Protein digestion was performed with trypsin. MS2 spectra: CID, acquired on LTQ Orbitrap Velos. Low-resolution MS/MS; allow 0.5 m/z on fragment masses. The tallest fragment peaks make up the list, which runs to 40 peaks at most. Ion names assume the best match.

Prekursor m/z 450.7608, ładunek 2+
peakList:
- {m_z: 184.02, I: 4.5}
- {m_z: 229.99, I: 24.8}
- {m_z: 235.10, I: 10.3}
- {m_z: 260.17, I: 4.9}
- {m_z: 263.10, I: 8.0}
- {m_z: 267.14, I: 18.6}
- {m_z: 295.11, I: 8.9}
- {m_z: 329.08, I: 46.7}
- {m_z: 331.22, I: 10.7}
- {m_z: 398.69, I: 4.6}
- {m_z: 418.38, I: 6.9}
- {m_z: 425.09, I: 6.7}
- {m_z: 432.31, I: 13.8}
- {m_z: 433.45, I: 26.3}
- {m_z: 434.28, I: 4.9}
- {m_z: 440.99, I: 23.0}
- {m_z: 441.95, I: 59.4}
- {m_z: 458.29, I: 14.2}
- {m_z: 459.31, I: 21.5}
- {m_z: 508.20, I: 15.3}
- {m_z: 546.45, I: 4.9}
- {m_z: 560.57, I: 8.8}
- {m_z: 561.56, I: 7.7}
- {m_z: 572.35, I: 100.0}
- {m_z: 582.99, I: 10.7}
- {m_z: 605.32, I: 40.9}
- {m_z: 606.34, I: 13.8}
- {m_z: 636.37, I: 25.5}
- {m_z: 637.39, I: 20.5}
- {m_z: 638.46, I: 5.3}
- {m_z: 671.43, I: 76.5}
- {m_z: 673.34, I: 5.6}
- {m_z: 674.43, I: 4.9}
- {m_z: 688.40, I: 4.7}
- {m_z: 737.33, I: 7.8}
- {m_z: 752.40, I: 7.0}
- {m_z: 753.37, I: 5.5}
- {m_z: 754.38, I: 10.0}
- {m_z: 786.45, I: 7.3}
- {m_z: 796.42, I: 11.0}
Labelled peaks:
260.17,y2
331.22,y3
459.31,y4
572.35,y5
671.43,y6
786.45,y7
229.99,b2
329.08,b3
754.38,b7
425.09,b4-NH3
737.33,b7-NH3
441.95,prec-H2O²⁺
Ranking:
- NDVLQALK (prob. 99%)
Theoretical neutral mass: 899.5076 Da; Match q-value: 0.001; Residues whose order the peaks leave open: none